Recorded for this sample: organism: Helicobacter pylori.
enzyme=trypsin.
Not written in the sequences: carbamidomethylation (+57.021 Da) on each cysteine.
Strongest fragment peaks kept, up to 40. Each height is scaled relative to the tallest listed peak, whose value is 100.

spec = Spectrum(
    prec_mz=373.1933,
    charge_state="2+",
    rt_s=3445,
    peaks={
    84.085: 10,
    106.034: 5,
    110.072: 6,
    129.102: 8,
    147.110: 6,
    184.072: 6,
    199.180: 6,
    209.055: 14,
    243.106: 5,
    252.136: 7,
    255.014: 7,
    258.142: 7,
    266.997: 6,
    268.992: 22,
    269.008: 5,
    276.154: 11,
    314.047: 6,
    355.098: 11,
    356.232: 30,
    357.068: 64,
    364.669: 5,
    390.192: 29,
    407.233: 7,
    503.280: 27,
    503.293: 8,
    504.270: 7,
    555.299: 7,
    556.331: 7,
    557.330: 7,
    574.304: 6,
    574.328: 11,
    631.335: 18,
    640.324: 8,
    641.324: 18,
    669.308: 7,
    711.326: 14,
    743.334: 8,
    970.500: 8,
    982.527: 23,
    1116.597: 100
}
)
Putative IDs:
1. NGAINEK (confidence 99%)
PTMs: none; Chemical formula: C30H52N10O12; Calculated mass: 744.3766 Da; Share of listed intensity explained: 21%; Backbone bonds with an ion: 6 of 6; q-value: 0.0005
Peak labels: {"y_1 +K": 147.110, "y_2 +E": 276.154, "y_3 +N": 390.192, "y_4 +I": 503.280, "y_5 +A": 574.304, "y_6 +G": 631.335, "b_3 +NGA": 243.106, "y_1-H2O": 129.102, "y_2-H2O": 258.142}